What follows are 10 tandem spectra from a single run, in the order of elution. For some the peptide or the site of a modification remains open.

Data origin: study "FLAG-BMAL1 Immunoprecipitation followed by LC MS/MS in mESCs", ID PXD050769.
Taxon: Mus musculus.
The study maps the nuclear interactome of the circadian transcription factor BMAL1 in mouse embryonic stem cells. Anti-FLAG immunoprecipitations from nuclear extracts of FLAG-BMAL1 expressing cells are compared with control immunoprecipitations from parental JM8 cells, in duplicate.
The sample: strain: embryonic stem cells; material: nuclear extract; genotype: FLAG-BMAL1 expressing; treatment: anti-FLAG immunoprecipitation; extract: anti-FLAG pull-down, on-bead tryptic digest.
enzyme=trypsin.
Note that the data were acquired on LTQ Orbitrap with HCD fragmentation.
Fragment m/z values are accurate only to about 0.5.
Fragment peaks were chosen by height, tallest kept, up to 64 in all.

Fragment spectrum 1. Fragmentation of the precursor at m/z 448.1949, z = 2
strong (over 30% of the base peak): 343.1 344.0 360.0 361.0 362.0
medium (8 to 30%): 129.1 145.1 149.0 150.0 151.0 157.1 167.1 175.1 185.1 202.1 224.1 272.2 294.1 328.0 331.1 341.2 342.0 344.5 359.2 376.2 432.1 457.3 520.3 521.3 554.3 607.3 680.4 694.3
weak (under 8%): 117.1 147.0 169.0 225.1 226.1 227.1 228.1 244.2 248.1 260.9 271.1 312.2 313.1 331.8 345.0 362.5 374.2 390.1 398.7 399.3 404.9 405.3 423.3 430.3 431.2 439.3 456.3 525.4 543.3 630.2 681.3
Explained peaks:
147.0  y1
294.1  y2
423.3  y3
520.3  y4
607.3  y5
694.3  y6
202.1  b2
376.2  b4
129.1  y1-H2O
185.1  b2-NH3
271.1  b3-H2O
359.2  b4-NH3
456.3  b5-NH3
521.3  y4 iso1
Best match: SNSSPEM[Oxidation]K
Reliability: highly likely, 90%
Not ruled out: none
Modifications: oxidation on M7 | Calculated mass: 894.3753 Da | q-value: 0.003 | Measured neutral mass: 894.375 Da | Order taken from the database: S1-N2

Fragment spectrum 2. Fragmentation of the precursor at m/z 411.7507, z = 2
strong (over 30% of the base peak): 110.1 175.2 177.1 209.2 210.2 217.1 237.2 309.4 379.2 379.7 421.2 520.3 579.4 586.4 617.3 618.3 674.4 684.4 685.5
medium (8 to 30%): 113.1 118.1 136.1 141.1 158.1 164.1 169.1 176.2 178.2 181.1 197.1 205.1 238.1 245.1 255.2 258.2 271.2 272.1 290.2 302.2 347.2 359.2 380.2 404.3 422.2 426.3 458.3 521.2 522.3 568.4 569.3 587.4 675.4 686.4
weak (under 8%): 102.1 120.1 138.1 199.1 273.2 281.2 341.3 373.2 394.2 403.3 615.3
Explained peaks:
175.2  y1
458.3  y4
586.4  y5
685.5  y6
237.2  b2
158.1  y1-NH3
271.2  y2-NH3
347.2  b3-H2O
404.3  b4-H2O
209.2  a2
394.2  a4
587.4  y5 iso1
686.4  y6 iso1
Best match: HVQGILR
Reliability: highly likely, 90%
Not ruled out: none
Modifications: none | Calculated mass: 821.4872 Da | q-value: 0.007 | Measured neutral mass: 821.487 Da | Order taken from the database: G4-L6

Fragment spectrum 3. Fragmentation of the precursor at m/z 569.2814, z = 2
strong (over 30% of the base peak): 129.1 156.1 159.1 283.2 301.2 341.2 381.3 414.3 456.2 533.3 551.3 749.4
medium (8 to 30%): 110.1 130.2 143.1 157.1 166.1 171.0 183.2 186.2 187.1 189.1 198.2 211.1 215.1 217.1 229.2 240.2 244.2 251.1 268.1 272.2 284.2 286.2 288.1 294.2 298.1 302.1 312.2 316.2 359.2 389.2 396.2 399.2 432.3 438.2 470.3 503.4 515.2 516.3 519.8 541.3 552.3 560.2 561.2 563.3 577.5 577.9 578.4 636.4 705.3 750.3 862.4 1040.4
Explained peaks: -
Best match: unassigned
Measured neutral mass: 1136.548 Da

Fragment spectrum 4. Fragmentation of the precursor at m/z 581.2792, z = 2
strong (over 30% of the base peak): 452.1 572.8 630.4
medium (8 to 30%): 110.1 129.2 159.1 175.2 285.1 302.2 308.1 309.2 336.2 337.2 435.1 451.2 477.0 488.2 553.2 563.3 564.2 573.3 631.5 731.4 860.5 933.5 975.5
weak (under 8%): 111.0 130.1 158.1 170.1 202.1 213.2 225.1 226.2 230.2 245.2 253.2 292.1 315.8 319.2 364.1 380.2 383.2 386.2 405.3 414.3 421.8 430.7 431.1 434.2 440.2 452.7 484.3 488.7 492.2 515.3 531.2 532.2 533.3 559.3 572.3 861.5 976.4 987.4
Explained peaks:
175.2  y1
405.3  y3
533.3  y4
630.4  y5
315.8  y5++
731.4  y6
860.5  y7
975.5  y8
488.2  y8++
302.2  b2
532.2  b4
987.4  b8
158.1  y1-NH3
285.1  b2-NH3
572.8  precursor-H2O++
631.5  y5 iso1
861.5  y7 iso1
976.4  y8 iso1
Best match: WDETPKTER
Reliability: highly likely, 95%
Not ruled out: none
Modifications: none | Calculated mass: 1160.5462 Da | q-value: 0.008 | Measured neutral mass: 1160.544 Da | Order taken from the database: T7-E8

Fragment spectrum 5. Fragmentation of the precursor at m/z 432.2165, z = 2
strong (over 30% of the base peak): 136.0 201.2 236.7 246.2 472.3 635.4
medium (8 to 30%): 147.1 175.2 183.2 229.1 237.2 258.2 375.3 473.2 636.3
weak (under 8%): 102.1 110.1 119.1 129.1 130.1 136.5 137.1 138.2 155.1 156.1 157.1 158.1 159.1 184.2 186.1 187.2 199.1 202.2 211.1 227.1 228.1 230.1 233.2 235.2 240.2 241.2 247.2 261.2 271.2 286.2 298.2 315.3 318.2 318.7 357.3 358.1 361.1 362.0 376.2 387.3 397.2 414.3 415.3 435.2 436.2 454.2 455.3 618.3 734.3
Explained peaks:
175.2  y1
246.2  y2
375.3  y3
472.3  y4
236.7  y4++
635.4  y5
318.2  y5++
229.1  b2
357.3  y3-H2O
454.2  y4-H2O
455.3  y4-NH3
211.1  b2-H2O
102.1  a1
201.2  a2
136.0  imm Y
376.2  y3 iso1
473.2  y4 iso1
636.3  y5 iso1
Best match: EVYPEAR
Reliability: highly likely, 95%
Not ruled out: none
Modifications: none | Calculated mass: 862.4185 Da | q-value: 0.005 | Measured neutral mass: 862.418 Da | Order taken from the database: E1-V2

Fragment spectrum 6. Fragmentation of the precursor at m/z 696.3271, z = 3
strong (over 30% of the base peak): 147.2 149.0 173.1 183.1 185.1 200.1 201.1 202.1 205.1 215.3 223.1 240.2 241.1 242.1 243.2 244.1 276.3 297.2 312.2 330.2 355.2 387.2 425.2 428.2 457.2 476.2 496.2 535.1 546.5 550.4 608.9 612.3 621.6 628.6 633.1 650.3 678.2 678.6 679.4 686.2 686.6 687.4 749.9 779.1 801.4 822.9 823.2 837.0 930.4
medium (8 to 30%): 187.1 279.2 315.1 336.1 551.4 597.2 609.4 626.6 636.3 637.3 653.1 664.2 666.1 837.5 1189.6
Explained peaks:
147.2  y1
276.3  y2
476.2  y4
686.2  y6
801.4  y7
930.4  y8
822.9  y14++
201.1  b2
330.2  b3
749.9  b13++
173.1  a2
Best match: EAELAQKEEEEDPLAEEK
Reliability: almost certain, 99%
Not ruled out: none
Modifications: none | Calculated mass: 2085.9590 Da | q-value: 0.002 | Measured neutral mass: 2085.959 Da | Order taken from the database: E1-A2, A5-E10, A15-E16

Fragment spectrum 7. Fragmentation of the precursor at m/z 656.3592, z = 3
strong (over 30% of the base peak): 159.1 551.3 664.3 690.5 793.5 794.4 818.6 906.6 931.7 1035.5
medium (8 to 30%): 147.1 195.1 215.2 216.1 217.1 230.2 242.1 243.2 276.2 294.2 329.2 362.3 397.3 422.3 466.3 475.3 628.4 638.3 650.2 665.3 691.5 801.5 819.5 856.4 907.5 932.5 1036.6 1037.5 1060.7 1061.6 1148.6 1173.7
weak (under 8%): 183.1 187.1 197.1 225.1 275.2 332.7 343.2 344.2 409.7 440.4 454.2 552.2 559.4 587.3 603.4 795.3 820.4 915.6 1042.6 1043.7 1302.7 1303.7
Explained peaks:
147.1  y1
275.2  y2
362.3  y3
475.3  y4
603.4  y5
690.5  y6
818.6  y7
409.7  y7++
931.7  y8
466.3  y8++
1060.7  y9
1173.7  y10
587.3  y10++
1302.7  y11
195.1  b2
294.2  b3
422.3  b4
551.3  b5
664.3  b6
332.7  b6++
793.5  b7
397.3  b7++
906.6  b8
1035.5  b9
1148.6  b10
801.5  y7-NH3
1042.6  y9-H2O
1043.7  y9-NH3
276.2  b3-H2O or b5++
650.2  precursor-H2O+++
552.2  b5 iso1
665.3  b6 iso1
691.5  y6 iso1
794.4  b7 iso1
819.5  y7 iso1
907.5  b8 iso1
932.5  y8 iso1
1036.6  b9 iso1
1061.6  y9 iso1
1303.7  y11 iso1
Best match: HGVQELEIELQSQLSKK as its M+1 isotope
Reliability: highly likely, 90%
Not ruled out: none
Modifications: none | Calculated mass: 1965.0531 Da | Measured neutral mass: 1966.056 Da (M+1 peak) | Order taken from the database: H1-G2

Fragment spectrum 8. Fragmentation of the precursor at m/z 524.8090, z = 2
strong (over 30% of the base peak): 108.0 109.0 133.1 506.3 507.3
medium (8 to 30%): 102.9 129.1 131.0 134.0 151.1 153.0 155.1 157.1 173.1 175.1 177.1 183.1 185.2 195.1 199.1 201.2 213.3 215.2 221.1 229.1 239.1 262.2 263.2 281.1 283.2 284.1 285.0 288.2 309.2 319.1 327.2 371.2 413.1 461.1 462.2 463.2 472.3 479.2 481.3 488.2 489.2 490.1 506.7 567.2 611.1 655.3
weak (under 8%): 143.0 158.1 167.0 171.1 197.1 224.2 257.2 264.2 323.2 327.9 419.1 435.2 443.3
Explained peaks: -
Best match: none found
Measured neutral mass: 1047.603 Da

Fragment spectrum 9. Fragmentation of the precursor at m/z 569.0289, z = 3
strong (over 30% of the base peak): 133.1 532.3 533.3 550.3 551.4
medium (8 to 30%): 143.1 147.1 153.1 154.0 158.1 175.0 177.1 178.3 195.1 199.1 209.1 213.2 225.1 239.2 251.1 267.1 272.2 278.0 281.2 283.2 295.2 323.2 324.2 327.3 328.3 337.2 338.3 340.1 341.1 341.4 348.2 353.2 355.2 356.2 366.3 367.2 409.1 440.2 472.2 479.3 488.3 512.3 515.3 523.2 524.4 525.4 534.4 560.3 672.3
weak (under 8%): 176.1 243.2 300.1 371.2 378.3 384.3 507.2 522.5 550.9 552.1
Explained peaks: -
Best match: unidentified
Measured neutral mass: 1704.065 Da

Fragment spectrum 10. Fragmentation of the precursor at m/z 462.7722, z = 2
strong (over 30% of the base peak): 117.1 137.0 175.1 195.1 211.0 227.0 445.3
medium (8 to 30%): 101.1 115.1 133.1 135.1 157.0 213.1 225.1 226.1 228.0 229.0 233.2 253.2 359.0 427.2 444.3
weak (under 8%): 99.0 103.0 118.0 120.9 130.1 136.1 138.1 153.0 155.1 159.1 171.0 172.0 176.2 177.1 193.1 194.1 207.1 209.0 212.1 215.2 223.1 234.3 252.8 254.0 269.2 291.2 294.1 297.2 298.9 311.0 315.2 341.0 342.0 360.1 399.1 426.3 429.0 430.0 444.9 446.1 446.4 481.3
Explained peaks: -
Best match: no peptide assigned
Measured neutral mass: 923.530 Da